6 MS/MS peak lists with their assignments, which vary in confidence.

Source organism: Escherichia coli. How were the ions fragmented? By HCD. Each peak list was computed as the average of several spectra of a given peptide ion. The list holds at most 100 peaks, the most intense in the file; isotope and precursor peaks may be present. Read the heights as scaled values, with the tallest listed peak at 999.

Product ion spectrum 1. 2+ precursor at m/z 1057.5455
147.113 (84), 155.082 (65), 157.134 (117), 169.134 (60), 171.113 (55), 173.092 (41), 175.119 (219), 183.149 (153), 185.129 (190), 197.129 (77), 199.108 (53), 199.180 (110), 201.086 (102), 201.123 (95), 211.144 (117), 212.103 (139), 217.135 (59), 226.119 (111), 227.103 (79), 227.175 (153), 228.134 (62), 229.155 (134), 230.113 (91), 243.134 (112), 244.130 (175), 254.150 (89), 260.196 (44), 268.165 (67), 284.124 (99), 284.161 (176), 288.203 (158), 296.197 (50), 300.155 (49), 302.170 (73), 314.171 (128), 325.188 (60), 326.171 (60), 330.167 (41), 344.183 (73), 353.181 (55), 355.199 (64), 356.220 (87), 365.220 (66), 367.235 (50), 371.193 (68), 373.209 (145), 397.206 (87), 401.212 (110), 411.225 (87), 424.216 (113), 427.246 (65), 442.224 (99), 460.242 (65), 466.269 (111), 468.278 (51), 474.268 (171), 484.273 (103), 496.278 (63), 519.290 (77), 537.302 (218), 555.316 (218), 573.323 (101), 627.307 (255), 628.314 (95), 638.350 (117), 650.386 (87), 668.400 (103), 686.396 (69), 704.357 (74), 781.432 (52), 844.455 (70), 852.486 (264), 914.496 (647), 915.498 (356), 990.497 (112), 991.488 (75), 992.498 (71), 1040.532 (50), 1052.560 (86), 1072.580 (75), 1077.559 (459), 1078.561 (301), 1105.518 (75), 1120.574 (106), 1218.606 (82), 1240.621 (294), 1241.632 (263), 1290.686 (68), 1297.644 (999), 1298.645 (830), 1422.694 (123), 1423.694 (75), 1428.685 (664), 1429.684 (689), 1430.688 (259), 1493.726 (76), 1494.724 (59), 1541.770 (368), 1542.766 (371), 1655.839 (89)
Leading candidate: STLASLLMGYYPLTEGEIR, secure
Modified residues: none | Organism: Escherichia coli | Order taken from the database: S1-L3, M8-G9, T14-E15, G16-E17
Interpreted peaks:
mz,ion
157.134,LA-CO internal
175.119,y1
183.149,PL-CO internal
185.129,LA internal
199.180,LL-CO internal
201.123,SL internal
211.144,PL internal
227.175,LL internal
243.134,EI internal
284.161,b3-H2O
288.203,y2
300.155,GEI internal
302.170,b3
326.171,LTE-H2O internal
344.183,LTE internal
355.199,b4-H2O
373.209,b4
460.242,b5
474.268,y4
555.316,b6-H2O
573.323,b6
627.307,PLTEGE internal
628.314,PLTEGE internal iso1
668.400,b7-H2O
704.357,y6
914.496,y8
915.498,y8 iso1
1077.559,y9
1078.561,y9 iso1
1240.621,y10
1241.632,y10 iso1
1297.644,b12
1298.645,b12 iso1
1428.685,y12
1429.684,y12 iso1
1430.688,y12 iso2
1541.770,y13
1542.766,y13 iso1

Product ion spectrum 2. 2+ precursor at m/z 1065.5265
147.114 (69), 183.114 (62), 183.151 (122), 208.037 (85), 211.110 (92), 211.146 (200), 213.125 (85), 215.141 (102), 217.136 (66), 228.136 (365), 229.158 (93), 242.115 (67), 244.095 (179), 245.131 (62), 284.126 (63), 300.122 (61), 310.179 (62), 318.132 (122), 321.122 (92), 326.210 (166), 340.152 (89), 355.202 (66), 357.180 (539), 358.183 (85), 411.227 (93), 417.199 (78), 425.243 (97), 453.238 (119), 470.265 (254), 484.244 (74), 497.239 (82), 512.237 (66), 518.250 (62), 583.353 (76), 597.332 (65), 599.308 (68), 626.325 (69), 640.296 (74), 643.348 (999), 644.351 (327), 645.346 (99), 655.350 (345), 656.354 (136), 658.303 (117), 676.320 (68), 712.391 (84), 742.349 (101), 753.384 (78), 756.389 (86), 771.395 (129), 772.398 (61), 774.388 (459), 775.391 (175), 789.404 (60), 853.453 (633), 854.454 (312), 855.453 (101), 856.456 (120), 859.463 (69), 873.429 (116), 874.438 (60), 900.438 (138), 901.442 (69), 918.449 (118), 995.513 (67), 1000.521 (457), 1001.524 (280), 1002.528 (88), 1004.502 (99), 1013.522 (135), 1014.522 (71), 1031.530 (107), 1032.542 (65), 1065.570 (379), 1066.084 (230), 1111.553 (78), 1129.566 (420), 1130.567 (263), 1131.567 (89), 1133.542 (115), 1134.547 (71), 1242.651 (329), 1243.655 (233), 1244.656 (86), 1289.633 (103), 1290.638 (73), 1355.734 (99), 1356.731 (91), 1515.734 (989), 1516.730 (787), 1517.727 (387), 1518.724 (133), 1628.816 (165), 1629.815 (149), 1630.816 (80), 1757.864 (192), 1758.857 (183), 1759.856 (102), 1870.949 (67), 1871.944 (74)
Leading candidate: TGTIELPEGVEMVMPGDNIK, secure
Modified residues: none | Order taken from the database: T1-T3, G9-V10, M12-V13, P15-I19
Interpreted peaks:
mz,ion
147.114,y1
242.115,b3-H2O
284.126,PEG internal
355.202,b4-H2O
484.244,b5-H2O
497.239,PGDNI internal
512.237,PEGVE internal
597.332,b6-H2O
626.325,y6-NH3
643.348,y6
644.351,y6 iso1
645.346,y6 iso2
712.391,b7
756.389,y7-H2O
774.388,y7
775.391,y7 iso1
1004.502,y9
1133.542,y10
1134.547,y10 iso1
1289.633,y12
1290.638,y12 iso1
1515.734,y14
1516.730,y14 iso1
1517.727,y14 iso2
1518.724,y14 iso3
1628.816,y15
1629.815,y15 iso1
1630.816,y15 iso2
1757.864,y16
1758.857,y16 iso1
1759.856,y16 iso2
1870.949,y17
1871.944,y17 iso1

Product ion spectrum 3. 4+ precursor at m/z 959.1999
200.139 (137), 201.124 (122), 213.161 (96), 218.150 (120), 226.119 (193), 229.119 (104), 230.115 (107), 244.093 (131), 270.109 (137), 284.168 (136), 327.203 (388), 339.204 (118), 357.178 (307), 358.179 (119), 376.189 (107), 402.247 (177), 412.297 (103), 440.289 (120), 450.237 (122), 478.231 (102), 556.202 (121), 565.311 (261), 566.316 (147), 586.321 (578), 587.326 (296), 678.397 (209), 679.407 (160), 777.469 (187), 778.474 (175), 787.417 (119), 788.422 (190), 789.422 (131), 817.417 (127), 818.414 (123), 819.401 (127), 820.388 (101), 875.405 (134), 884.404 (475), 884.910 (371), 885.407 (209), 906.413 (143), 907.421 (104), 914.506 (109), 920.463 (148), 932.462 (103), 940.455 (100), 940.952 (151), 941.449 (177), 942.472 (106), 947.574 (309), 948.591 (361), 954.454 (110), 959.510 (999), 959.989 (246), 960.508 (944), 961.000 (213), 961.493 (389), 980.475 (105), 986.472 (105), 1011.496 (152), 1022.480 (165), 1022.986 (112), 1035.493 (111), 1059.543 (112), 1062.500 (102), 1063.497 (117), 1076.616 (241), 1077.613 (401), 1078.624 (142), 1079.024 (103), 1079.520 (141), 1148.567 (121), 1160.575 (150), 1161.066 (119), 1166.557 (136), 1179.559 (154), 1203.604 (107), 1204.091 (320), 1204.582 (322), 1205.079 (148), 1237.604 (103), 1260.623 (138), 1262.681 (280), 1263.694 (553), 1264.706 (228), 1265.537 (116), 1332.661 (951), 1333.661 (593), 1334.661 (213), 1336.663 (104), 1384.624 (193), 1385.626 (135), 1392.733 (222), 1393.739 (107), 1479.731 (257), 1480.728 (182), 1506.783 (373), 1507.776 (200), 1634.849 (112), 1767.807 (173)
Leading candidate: TGVGYPQLSAVVEC(+57.02)ADAAHGLGGM(+15.99)IVSDGGC(+57.02)TTPGDVAK, uncertain
Interpreted peaks:
mz,ion
200.139,y2-H2O
201.124,y2-NH3
218.150,y2
450.237,a5
478.231,b5
586.321,y6
587.326,y6 iso1
788.422,y8
789.422,y8 iso1
954.454,y20++
1062.500,y11
1063.497,y11 iso1
1179.559,b24++

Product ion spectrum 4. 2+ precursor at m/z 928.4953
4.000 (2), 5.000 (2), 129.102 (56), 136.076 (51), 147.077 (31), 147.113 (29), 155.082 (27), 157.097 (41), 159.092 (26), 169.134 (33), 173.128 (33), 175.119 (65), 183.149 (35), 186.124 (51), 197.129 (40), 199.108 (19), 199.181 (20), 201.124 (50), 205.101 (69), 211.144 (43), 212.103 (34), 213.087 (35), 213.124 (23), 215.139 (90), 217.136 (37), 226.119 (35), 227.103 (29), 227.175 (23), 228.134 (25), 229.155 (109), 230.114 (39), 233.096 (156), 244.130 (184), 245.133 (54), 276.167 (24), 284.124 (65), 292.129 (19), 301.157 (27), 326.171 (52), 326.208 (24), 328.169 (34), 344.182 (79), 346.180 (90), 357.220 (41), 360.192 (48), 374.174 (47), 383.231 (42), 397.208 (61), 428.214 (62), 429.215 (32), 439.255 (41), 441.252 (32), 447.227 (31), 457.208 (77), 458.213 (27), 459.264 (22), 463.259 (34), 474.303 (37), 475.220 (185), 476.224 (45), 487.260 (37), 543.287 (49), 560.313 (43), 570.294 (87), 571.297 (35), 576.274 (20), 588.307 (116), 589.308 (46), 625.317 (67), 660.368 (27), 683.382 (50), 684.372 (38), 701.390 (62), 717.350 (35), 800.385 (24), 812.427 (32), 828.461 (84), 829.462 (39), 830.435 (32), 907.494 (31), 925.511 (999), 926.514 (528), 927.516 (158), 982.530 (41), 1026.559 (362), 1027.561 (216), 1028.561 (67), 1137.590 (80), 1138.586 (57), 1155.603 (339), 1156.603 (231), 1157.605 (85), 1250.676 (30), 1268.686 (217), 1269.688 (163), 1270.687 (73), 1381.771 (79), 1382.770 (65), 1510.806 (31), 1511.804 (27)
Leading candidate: TMLELLETPPAGEVVTR, secure
Modified residues: none | Order taken from the database: T1-M2, P10-A11, G12-E13
Interpreted peaks:
mz,ion
173.128,VT-CO internal
175.119,y1
199.108,TP internal
199.181,LL-CO internal
201.124,VT internal
205.101,a2
217.136,ML-CO internal
226.119,PAG internal
227.175,LL internal
233.096,b2
245.133,ML internal
276.167,y2
326.171,LET-H2O internal
328.169,b3-H2O
344.182,LET internal
346.180,b3
357.220,y3-H2O
374.174,MLE internal
447.227,a4
457.208,b4-H2O
458.213,b4-H2O iso1
463.259,y9++
474.303,y4
475.220,b4
476.224,b4 iso1
487.260,MLEL internal
560.313,a5
570.294,b5-H2O
571.297,b5-H2O iso1
588.307,b5
589.308,b5 iso1
660.368,y6
683.382,b6-H2O
701.390,b6
828.461,y8
829.462,y8 iso1
830.435,b7
907.494,y9-H2O
925.511,y9
926.514,y9 iso1
927.516,y9 iso2
1026.559,y10
1027.561,y10 iso1
1028.561,y10 iso2
1137.590,y11-H2O
1138.586,y11-H2O iso1
1155.603,y11
1156.603,y11 iso1
1157.605,y11 iso2
1250.676,y12-H2O
1268.686,y12
1269.688,y12 iso1
1270.687,y12 iso2
1381.771,y13
1382.770,y13 iso1
1510.806,y14
1511.804,y14 iso1

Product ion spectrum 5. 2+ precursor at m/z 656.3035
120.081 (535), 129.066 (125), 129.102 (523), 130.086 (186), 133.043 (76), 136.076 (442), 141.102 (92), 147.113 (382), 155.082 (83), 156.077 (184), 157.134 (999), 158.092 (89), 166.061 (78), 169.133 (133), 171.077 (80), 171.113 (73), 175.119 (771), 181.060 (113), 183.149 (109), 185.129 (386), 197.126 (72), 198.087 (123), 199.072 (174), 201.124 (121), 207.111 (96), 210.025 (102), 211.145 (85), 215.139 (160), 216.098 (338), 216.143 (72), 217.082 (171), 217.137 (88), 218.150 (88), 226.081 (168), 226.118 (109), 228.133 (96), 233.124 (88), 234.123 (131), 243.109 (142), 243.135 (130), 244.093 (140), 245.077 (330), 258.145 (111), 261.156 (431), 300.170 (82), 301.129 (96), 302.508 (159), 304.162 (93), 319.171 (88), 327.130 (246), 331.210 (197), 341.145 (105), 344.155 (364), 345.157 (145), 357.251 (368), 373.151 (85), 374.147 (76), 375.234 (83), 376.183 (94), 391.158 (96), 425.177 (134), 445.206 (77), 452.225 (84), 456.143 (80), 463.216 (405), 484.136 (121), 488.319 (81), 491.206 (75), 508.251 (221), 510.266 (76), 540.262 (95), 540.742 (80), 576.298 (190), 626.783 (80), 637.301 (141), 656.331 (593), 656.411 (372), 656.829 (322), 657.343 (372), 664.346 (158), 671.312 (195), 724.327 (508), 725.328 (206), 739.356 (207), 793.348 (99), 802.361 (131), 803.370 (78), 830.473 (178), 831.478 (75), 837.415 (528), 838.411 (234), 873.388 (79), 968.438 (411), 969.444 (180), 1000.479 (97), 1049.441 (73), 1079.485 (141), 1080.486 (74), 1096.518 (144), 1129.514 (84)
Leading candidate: TNQMLSEFGER, secure
Modified residues: none | Order taken from the database: T1-N2, F8-G9
Interpreted peaks:
mz,ion
120.081,immonium F
158.092,y1-NH3
175.119,y1
198.087,b2-H2O
199.072,b2-NH3
216.098,b2
304.162,y2
327.130,b3-NH3
344.155,b3
345.157,b3 iso1
374.147,NQM internal
508.251,y4
637.301,y5
724.327,y6
725.328,y6 iso1
837.415,y7
838.411,y7 iso1
968.438,y8
969.444,y8 iso1
1079.485,y9-NH3
1080.486,y9-NH3 iso1
1096.518,y9

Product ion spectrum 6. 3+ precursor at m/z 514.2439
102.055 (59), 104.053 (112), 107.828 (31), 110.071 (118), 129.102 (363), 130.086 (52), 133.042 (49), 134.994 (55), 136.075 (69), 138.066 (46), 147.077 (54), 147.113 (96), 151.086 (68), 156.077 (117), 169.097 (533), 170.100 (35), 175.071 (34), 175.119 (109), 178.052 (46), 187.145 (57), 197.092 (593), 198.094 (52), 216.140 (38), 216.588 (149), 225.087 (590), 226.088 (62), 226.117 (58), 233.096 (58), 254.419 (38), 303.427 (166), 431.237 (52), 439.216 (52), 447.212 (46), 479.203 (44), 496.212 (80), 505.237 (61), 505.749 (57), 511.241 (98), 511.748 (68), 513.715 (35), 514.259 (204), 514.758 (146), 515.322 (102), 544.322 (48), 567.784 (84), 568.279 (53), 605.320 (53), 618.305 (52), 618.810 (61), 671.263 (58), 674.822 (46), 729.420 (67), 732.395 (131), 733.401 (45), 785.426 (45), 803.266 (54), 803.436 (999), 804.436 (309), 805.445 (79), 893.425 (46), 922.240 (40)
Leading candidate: SSMTLGAGGSSPSHKH, probable
Modified residues: none | Order taken from the database: G6-A7, G8-S11, P12-K15
Interpreted peaks:
mz,ion
104.053,immonium M
110.071,immonium H
138.066,y1-H2O
147.077,a2
156.077,y1
175.071,b2
447.212,y9++
511.241,y11++
511.748,y11++ iso1
567.784,y12++
568.279,y12++ iso1
605.320,y5
618.305,y13++
618.810,y13++ iso1
674.822,y14-H2O++
893.425,y9